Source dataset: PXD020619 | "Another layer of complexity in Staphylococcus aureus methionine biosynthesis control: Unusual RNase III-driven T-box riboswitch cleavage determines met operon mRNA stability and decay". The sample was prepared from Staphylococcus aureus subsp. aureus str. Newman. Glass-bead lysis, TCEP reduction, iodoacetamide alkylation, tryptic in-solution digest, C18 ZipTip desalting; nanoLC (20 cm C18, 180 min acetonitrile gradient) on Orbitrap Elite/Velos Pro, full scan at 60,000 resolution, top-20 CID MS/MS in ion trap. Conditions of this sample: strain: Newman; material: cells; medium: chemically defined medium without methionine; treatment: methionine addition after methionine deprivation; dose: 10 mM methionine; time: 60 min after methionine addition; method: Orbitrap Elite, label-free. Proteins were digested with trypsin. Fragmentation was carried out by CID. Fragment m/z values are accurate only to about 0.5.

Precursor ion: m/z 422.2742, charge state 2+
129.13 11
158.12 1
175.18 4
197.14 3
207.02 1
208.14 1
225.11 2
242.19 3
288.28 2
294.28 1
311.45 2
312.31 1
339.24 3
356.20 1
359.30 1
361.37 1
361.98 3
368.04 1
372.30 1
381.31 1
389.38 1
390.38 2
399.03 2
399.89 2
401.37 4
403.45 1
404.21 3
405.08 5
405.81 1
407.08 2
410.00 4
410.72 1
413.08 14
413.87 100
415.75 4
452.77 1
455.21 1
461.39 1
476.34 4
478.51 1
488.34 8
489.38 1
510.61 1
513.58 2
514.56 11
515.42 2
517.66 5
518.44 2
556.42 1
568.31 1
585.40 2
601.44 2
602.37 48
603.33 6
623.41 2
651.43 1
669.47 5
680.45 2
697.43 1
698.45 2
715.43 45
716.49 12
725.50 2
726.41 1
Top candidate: KLNSIIR - 0.99
Mods: none; Mass error: +0.1 ppm; Explained intensity: 43%; Protein: UDP-N-acetylglucosamine--N-acetylmuramyl-(pentapeptide) pyrophosphoryl-undecaprenol N-acetylglucosamine transferase (murG, A6QGX0); Protein positions: 201-207; Protein's organism: Staphylococcus aureus; Residues the ladder does not order: none
Explained peaks:
175.18	y1
225.11	b2-NH3
242.19	b2
288.28	y2
339.24	b3-NH3
401.37	y3
413.08	parent-H2O++
488.34	y4
489.38	y4 M+1
602.37	y5
603.33	y5 M+1
669.47	b6
715.43	y6
716.49	y6 M+1